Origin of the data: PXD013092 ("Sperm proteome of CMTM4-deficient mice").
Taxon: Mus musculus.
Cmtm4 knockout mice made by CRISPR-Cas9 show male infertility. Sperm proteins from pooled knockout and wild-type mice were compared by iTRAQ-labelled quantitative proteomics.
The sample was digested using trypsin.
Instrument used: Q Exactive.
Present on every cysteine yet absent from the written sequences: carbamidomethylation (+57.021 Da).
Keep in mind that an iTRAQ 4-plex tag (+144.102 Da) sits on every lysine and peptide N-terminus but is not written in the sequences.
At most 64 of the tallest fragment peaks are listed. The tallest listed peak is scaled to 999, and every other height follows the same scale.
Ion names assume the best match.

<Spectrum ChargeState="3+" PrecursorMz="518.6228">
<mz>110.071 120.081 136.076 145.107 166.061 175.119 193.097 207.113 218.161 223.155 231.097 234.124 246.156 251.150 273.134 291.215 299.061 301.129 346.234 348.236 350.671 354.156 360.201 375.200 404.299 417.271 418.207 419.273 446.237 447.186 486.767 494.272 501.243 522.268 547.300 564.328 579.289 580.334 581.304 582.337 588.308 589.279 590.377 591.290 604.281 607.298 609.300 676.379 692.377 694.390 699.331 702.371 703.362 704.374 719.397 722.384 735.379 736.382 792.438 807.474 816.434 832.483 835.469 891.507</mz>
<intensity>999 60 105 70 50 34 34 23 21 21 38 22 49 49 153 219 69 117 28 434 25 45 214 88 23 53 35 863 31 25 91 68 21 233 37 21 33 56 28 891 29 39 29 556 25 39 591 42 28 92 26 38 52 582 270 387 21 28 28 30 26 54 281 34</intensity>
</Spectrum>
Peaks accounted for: 291.22 is y1 +K, 348.24 is y2 +G, 419.27 is y3 +A, 582.34 is y4 +Y, 719.40 is y5 +H, 360.20 is y5 2+, 832.48 is y6 +I, 246.16 is b1 +T, 375.20 is b2 +E, 522.27 is b3 +F, 609.30 is b4 +S, 722.38 is b5 +I, 835.47 is b6 +I, 486.77 is b7 2+ +H, 564.33 is y4-H2O, 702.37 is y5-NH3, 591.29 is b4-H2O, 704.37 is b5-H2O, 218.16 is a1, 494.27 is a3, 581.30 is a4, 694.39 is a5, 807.47 is a6, 223.16 is int IH-CO, 251.15 is int IH, 273.13 is int HY-CO, 301.13 is int HY, 110.07 is imm. H, 120.08 is imm. F, 136.08 is imm. Y
Putative peptide: TEFSIIHYAGK - 99%
Share of listed intensity explained: 86% | Bonds covered: 10 of 10 | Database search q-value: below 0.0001 | Protein match: Myosin-11 (Myh11, O08638) | Location: 573-583 | Species: Mus musculus | Measured neutral mass: 1552.847 Da